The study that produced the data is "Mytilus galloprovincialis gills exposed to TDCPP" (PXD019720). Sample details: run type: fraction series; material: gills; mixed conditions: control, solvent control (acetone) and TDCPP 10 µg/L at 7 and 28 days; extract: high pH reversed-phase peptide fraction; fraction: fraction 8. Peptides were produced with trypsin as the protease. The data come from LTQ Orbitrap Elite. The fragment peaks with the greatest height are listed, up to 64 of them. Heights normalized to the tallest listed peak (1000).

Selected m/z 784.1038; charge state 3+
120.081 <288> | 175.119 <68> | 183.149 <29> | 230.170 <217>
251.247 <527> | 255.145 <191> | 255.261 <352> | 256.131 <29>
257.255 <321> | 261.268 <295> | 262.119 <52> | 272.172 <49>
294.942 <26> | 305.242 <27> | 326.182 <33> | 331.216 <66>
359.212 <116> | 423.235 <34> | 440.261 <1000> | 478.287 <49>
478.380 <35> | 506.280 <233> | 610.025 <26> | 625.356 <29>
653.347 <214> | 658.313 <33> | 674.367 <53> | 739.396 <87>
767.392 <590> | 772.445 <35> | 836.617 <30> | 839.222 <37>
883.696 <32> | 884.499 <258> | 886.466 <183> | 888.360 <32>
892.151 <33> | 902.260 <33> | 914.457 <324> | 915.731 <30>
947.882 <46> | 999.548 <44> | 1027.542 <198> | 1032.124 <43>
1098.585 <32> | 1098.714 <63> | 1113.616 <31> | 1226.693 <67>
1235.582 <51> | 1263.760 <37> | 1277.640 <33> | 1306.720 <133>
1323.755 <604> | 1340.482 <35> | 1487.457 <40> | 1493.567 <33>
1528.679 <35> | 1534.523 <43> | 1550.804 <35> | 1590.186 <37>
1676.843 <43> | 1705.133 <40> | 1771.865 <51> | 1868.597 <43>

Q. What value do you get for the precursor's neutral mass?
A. A neutral mass of 2349.290 Da follows from (m/z − 1.00728) × 3.

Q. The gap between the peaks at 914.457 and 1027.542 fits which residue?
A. The separation is 113.085, consistent with leucine or isoleucine (L/I) at residue mass 113.084.

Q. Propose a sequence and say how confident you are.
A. (tmt)-EFFNFLPLSNK(tmt)DPAPR
Confidence: 99%

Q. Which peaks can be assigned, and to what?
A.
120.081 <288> imm(F) | 175.119 <68> y1 | 183.149 <29> n/a | 230.170 <217> tag ion
251.247 <527> n/a | 255.145 <191> y2-NH3 | 255.261 <352> n/a | 256.131 <29> n/a
257.255 <321> n/a | 261.268 <295> n/a | 262.119 <52> int(FN) | 272.172 <49> y2
294.942 <26> n/a | 305.242 <27> n/a | 326.182 <33> y3-NH3 | 331.216 <66> a1
359.212 <116> b1 | 423.235 <34> y4-NH3 | 440.261 <1000> y4 | 478.287 <49> a2
478.380 <35> n/a | 506.280 <233> b2 | 610.025 <26> n/a | 625.356 <29> a3
653.347 <214> b3 | 658.313 <33> n/a | 674.367 <53> int(SNK(tmt)D) | 739.396 <87> a4
767.392 <590> b4 | 772.445 <35> n/a | 836.617 <30> n/a | 839.222 <37> n/a
883.696 <32> n/a | 884.499 <258> int(PLSNK(tmt)D) | 886.466 <183> a5 | 888.360 <32> n/a
892.151 <33> n/a | 902.260 <33> n/a | 914.457 <324> b5 | 915.731 <30> n/a
947.882 <46> n/a | 999.548 <44> a6 | 1027.542 <198> b6 | 1032.124 <43> n/a
1098.585 <32> n/a | 1098.714 <63> n/a | 1113.616 <31> y8 | 1226.693 <67> y9
1235.582 <51> n/a | 1263.760 <37> n/a | 1277.640 <33> n/a | 1306.720 <133> n/a
1323.755 <604> y10 | 1340.482 <35> n/a | 1487.457 <40> n/a | 1493.567 <33> n/a
1528.679 <35> n/a | 1534.523 <43> n/a | 1550.804 <35> n/a | 1590.186 <37> n/a
1676.843 <43> n/a | 1705.133 <40> n/a | 1771.865 <51> n/a | 1868.597 <43> n/a

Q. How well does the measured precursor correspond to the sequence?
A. Theoretical m/z 784.1035; mass error +0.4 ppm.

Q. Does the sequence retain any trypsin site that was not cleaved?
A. 1 found, after K11.

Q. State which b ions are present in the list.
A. b1, b2, b3, b4, b5 and b6.

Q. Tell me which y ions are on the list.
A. y1, y2, y4, y8, y9 and y10.